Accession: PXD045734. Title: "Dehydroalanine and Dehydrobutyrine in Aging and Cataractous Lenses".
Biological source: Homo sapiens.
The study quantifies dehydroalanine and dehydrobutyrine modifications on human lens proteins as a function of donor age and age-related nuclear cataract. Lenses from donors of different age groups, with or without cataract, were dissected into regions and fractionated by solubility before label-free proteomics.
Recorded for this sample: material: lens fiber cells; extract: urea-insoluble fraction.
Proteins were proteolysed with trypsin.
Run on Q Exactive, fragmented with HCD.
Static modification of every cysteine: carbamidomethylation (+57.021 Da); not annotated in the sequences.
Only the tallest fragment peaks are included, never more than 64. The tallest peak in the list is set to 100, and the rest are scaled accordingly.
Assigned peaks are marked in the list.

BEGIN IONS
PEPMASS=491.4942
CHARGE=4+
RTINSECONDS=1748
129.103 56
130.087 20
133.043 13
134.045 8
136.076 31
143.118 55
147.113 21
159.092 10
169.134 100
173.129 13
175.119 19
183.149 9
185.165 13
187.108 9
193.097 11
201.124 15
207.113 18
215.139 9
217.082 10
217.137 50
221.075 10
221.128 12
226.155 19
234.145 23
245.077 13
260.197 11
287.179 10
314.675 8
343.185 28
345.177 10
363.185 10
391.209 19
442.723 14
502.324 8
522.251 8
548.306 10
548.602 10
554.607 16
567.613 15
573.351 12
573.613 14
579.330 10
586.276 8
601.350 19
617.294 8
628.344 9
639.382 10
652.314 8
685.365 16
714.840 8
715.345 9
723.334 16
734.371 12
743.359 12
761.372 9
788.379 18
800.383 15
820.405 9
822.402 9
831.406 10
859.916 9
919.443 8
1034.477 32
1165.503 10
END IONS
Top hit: not identified
Observed mass: 1961.948 Da